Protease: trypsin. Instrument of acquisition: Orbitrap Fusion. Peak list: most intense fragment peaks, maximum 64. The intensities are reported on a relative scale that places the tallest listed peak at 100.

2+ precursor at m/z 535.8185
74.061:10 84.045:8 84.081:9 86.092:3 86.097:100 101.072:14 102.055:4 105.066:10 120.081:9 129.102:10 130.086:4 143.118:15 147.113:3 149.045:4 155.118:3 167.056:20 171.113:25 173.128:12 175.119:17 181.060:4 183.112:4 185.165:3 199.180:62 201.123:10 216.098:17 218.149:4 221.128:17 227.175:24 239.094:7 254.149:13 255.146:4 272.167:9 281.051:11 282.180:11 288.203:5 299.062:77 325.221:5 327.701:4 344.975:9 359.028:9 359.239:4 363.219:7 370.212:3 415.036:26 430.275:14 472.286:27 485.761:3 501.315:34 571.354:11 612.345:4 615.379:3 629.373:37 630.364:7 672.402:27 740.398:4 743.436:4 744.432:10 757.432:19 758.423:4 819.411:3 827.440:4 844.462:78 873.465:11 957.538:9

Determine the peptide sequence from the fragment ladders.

Charge 2+ and m/z 535.8185 put the neutral mass of the precursor at 1069.622 Da.

The y ladder begins at 19.018 (water plus a proton) and is read from the C-terminus:
y1 175.119: +156.101 = R
y2 288.203: +113.084 = L/I
y3 359.239: +71.036 = A
y4 430.275: +71.036 = A
y5 501.315: +71.040 = A
y6 629.373: +128.058 = Q
y7 757.432: +128.059 = Q
y8 844.462: +87.030 = S
y9 957.538: +113.076 = L/I
Remaining mass between the last y ion and MH+: 113.09 = L/I

Assigned peptide LLSQQAAALR, theoretical mass 1069.624 Da. Note that the steps do not separate L from I.

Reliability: 99%
Peak annotations: imm Q-NH3 (84.045), imm L/I (86.097), imm Q (101.072), int. LS-CO (173.128), y1 (175.119), int. LS-H2O (183.112), a2 (199.180), int. LS (201.123), int. SQ (216.098), b2 (227.175), y2 (288.203), y3 (359.239), y4 (430.275), y5 (501.315), y6-NH3 (612.345), y6 (629.373), y7-NH3 (740.398), y7 (757.432), y8-NH3 (827.440), y8 (844.462), y9 (957.538)